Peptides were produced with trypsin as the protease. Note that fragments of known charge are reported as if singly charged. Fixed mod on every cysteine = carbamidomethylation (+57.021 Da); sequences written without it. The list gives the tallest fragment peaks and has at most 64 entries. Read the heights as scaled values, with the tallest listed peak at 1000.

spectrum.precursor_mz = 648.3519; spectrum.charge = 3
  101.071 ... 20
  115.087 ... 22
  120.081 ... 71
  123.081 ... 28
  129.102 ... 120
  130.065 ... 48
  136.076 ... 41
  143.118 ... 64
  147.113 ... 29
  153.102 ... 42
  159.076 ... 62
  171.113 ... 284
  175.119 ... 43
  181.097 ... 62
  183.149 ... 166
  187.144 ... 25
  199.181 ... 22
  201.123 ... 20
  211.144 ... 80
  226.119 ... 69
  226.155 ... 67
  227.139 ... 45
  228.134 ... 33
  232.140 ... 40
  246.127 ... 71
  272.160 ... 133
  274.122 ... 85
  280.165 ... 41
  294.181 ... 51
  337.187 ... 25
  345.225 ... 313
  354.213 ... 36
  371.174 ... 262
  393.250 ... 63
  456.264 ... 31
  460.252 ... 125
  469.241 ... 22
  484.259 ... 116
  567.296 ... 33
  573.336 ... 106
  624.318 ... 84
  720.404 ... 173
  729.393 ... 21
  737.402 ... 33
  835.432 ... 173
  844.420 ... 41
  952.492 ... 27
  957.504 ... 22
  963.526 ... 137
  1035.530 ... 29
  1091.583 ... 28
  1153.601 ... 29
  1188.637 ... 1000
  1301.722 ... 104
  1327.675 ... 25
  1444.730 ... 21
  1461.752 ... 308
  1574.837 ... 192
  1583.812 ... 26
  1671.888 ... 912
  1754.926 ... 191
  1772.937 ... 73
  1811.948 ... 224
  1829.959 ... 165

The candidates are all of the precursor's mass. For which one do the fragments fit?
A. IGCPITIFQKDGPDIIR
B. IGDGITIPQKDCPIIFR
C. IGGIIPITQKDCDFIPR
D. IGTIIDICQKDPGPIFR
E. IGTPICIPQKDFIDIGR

Best fit: E
Matched b and y ions by option: 6 for A, 4 for B, 6 for C, 6 for D and 18 for E.

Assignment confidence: 99%
Peak annotations: 101.07 -> imm Q | 120.08 -> imm F | 143.12 -> a2 | 153.10 -> b2-H2O | 159.08 -> int GT | 171.11 -> b2 | 175.12 -> y1 | 183.15 -> int PI-CO | 211.14 -> int PI | 226.12 -> int PQ | 232.14 -> y2 | 246.13 -> int IC-CO | 272.16 -> b3 | 274.12 -> int IC | 345.23 -> y3 | 354.21 -> int PQK | 371.17 -> int PIC | 460.25 -> y4 | 469.24 -> int PQKD | 484.26 -> int PICI | 573.34 -> y5 | 624.32 -> b6-H2O | 720.40 -> y6 | 729.39 -> int PQKDFI | 737.40 -> b7-H2O | 835.43 -> y7 | 963.53 -> y8 | 1091.58 -> y9 | 1188.64 -> y10 | 1301.72 -> y11 | 1444.73 -> y12-NH3 | 1461.75 -> y12 | 1574.84 -> y13 | 1671.89 -> y14 | 1754.93 -> y15-H2O | 1772.94 -> y15 | 1811.95 -> y16-H2O | 1829.96 -> y16